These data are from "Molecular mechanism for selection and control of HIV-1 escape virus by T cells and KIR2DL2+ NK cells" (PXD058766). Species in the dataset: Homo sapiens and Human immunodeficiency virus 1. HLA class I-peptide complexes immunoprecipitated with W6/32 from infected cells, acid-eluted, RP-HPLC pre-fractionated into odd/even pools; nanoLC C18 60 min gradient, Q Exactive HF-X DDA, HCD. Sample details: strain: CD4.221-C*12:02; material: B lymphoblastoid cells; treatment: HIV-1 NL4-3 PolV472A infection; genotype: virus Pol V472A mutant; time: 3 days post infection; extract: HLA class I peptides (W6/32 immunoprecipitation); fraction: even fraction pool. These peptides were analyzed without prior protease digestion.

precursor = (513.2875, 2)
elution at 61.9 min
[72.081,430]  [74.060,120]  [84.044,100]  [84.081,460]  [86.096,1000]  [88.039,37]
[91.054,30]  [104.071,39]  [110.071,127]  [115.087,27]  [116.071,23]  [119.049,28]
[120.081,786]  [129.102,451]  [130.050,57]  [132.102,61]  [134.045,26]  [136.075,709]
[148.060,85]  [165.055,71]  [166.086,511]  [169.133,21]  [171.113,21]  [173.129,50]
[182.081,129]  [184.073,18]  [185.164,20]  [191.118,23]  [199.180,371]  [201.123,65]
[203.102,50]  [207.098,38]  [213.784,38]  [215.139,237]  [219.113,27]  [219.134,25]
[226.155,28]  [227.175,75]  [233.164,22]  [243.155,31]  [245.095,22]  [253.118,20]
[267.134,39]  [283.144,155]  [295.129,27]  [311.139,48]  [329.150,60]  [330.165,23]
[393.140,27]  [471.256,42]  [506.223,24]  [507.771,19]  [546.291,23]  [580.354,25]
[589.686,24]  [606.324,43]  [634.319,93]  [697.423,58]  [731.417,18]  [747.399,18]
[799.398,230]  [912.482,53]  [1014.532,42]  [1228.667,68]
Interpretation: LLKEVNFY, probability 0.45; or IIKIGGDYF, probability 0.15
Measured neutral mass: 1024.560 Da
Peak annotations (best match):
[72.081,430][V immonium]  [74.060,120][none]  [84.044,100][E-18 immonium]  [84.081,460][K-17 immonium]  [86.096,1000][L/I immonium]  [88.039,37][none]
[91.054,30][none]  [104.071,39][none]  [110.071,127][none]  [115.087,27][none]  [116.071,23][none]  [119.049,28][none]
[120.081,786][F immonium]  [129.102,451][none]  [130.050,57][none]  [132.102,61][none]  [134.045,26][none]  [136.075,709][Y immonium]
[148.060,85][none]  [165.055,71][none]  [166.086,511][none]  [169.133,21][none]  [171.113,21][none]  [173.129,50][none]
[182.081,129][y1]  [184.073,18][none]  [185.164,20][none]  [191.118,23][none]  [199.180,371][a2]  [201.123,65][none]
[203.102,50][none]  [207.098,38][none]  [213.784,38][none]  [215.139,237][none]  [219.113,27][none]  [219.134,25][none]
[226.155,28][none]  [227.175,75][b2]  [233.164,22][none]  [243.155,31][none]  [245.095,22][none]  [253.118,20][none]
[267.134,39][none]  [283.144,155][none]  [295.129,27][none]  [311.139,48][y2-18]  [329.150,60][y2]  [330.165,23][none]
[393.140,27][none]  [471.256,42][internal KEVN]  [506.223,24][none]  [507.771,19][none]  [546.291,23][none]  [580.354,25][none]
[589.686,24][none]  [606.324,43][none]  [634.319,93][none]  [697.423,58][b6]  [731.417,18][none]  [747.399,18][none]
[799.398,230][y6]  [912.482,53][y7]  [1014.532,42][none]  [1228.667,68][none]